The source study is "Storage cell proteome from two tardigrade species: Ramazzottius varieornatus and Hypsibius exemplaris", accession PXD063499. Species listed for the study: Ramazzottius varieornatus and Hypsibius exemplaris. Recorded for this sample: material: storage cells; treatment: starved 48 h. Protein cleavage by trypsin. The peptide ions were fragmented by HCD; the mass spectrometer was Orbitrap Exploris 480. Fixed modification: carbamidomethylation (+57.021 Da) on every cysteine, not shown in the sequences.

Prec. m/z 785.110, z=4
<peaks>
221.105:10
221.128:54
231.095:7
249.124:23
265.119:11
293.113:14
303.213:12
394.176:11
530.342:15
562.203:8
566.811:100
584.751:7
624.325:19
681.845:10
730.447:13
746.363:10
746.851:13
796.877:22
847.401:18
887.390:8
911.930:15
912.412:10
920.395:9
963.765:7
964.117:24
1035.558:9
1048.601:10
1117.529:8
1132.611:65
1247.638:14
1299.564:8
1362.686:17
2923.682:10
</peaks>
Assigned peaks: 303.213: y2 +KR, 530.342: y4 +NI, 730.447: y6 +SI, 1035.558: y8 +SW[+31.9898], 1132.611: y9 +P, 566.811: y9^2, 1247.638: y10 +D, 624.325: y10^2, 1362.686: y11 +D, 681.845: y11^2, 746.363: y12^2 +E, 796.877: y13^2 +T, 847.401: y14^2 +T, 911.930: y15^2 +E, 963.765: y24^3, 249.124: b2 +FT, 394.176: b3-H2O, 221.128: a2, 265.119: int(TY), 293.113: int(YE)
Suggested sequence: FTYENGKVDNFETTEDDPSW[+31.9898]SINIKR (about even, 40%)